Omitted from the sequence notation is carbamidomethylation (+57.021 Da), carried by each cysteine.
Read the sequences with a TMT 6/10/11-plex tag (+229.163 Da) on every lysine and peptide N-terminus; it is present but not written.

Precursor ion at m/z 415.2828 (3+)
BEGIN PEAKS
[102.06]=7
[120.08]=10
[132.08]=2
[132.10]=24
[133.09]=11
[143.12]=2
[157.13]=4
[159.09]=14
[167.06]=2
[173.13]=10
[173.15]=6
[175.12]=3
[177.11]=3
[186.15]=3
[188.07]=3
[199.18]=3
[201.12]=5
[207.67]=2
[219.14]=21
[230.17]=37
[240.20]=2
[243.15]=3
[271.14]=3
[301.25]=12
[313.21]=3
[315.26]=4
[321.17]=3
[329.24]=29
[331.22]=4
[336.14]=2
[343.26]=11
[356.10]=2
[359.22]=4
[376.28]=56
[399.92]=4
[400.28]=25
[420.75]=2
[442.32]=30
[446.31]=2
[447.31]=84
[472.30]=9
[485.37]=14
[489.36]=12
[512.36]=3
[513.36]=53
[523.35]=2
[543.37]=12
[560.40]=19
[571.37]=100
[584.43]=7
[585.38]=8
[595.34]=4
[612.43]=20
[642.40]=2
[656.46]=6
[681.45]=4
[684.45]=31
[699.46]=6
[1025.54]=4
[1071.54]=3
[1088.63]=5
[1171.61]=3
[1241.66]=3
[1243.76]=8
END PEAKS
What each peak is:
376.28,y1
447.31,y2
560.40,y3
329.24,b1
442.32,b2
571.37,b3
684.45,b4
656.46,y4-NH3
301.25,a1
543.37,a3
102.06,imm. E
230.17,whole tag
Sequence: VIELLAK
Conf.: 98%
Modified residues: only the fixed ones; Elemental formula: C53[13C]8H108N10[15N]2O14; Monoisotopic mass: 1242.8317 Da; Share of listed intensity explained: 53%; Backbone bonds with an ion: 6 of 6; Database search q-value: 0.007; Taxon: Cupriavidus necator; Residues the ladder does not order: none

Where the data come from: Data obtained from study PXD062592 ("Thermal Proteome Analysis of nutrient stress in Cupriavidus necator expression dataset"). Organism: Cupriavidus necator H16. Recorded for this sample: strain: H16; material: cells. The digesting enzyme was trypsin. The instrument was Q Exactive. The peak lists were processed by MaxQuant, which moves fragments of known charge to their 1+ m/z.